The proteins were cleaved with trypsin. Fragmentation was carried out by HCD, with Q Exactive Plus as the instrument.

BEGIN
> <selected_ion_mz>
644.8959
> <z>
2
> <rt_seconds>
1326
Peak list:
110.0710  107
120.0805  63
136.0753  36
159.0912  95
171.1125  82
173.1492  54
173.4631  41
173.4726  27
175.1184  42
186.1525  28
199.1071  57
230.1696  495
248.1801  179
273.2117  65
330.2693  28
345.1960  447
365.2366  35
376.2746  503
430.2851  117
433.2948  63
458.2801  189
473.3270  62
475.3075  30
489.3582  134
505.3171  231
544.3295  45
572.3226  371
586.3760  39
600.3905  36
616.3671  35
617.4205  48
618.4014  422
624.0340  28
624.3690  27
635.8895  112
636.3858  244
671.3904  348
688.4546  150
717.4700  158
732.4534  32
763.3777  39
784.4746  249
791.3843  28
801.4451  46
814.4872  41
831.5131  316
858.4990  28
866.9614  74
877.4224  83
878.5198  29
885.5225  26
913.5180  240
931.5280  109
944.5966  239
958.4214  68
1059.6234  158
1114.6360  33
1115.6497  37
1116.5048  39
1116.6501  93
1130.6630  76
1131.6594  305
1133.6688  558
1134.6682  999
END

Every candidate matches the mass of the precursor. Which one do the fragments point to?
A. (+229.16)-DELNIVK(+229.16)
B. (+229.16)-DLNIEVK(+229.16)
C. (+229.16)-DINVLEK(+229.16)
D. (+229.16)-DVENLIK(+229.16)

Option: C; peptide: (+229.16)-DINVLEK(+229.16).

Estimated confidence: almost certain, 99%
Fragment annotation: 376.2746 -> y1, 505.3171 -> y2, 618.4014 -> y3, 717.4700 -> y4, 831.5131 -> y5, 944.5966 -> y6, 345.1960 -> b1, 458.2801 -> b2, 572.3226 -> b3, 671.3904 -> b4, 784.4746 -> b5, 913.5180 -> b6, 600.3905 -> y3-H2O, 814.4872 -> y5-NH3, 430.2851 -> a2, 544.3295 -> a3, 885.5225 -> a6, 635.8895 -> precursor-H2O 2+, 636.3858 -> precursor-NH3 2+, 230.1696 -> intact tag